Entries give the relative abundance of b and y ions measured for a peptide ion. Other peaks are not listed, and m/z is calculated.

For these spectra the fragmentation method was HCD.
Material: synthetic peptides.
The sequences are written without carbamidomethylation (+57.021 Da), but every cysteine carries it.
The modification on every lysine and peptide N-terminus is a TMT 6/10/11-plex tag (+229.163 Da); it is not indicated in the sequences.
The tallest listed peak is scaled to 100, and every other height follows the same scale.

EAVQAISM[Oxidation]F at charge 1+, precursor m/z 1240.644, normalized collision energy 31
313.122 [1.0] = y2+
359.213 [12.0] = b1+
400.154 [2.0] = y3+
430.250 [27.0] = b2+
529.318 [42.0] = b3+
657.377 [69.0] = b4+
728.414 [100.0] = b5+
841.498 [65.0] = b6+
928.530 [30.0] = b7+
1075.566 [2.0] = b8+

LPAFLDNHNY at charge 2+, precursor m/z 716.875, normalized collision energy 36
182.081 [3.0] = y1+
296.124 [8.0] = y2+
343.254 [100.0] = b1+
433.183 [18.0] = y3+
440.307 [5.0] = b2+
511.344 [35.0] = b3+
547.226 [6.0] = y4+
569.316 [25.0] = b8++
626.338 [15.0] = b9++
658.413 [62.0] = b4+
662.253 [4.0] = y5+
771.497 [23.0] = b5+
775.337 [2.0] = y6+
886.524 [75.0] = b6+
922.405 [2.0] = y7+
993.442 [1.0] = y8+
1000.567 [81.0] = b7+
1090.495 [9.0] = y9+
1137.625 [2.0] = b8+

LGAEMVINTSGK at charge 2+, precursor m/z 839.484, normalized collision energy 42
343.254 [38.0] = b1+
376.276 [21.0] = y1+
400.276 [41.0] = b2+
433.297 [28.0] = y2+
471.313 [33.0] = b3+
520.329 [25.0] = y3+
600.355 [100.0] = b4+
621.377 [20.0] = y4+
731.396 [74.0] = b5+
735.420 [26.0] = y5+
830.464 [44.0] = b6+
848.504 [17.0] = y6+
943.548 [12.0] = b7+
947.572 [5.0] = y7+
1057.591 [8.0] = b8+
1078.613 [3.0] = y8+
1335.714 [3.0] = y11+

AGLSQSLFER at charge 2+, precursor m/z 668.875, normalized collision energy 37
175.119 [100.0] = y1+
301.207 [29.7] = b1+
304.162 [10.8] = y2+
358.229 [27.0] = b2+
451.230 [10.8] = y3+
471.313 [37.8] = b3+
558.345 [29.7] = b4+
564.314 [8.1] = y4+
651.346 [10.8] = y5+
686.403 [35.1] = b5+
773.435 [72.9] = b6+
779.405 [8.1] = y6+
866.437 [21.6] = y7+
886.520 [37.8] = b7+
979.521 [8.1] = y8+
1033.588 [16.2] = b8+
1036.542 [35.1] = y9+
1162.631 [24.3] = b9+

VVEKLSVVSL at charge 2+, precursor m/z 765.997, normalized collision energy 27
219.134 [2.0] = y2+
318.202 [2.0] = y3+
329.239 [10.0] = b1+
428.307 [4.0] = b2+
514.349 [8.0] = b5++
557.350 [4.0] = b3+
557.865 [12.0] = b6++
607.400 [53.0] = b7++
656.934 [100.0] = b8++
700.450 [43.0] = b9++
974.645 [2.0] = y7+
1202.756 [5.0] = y9+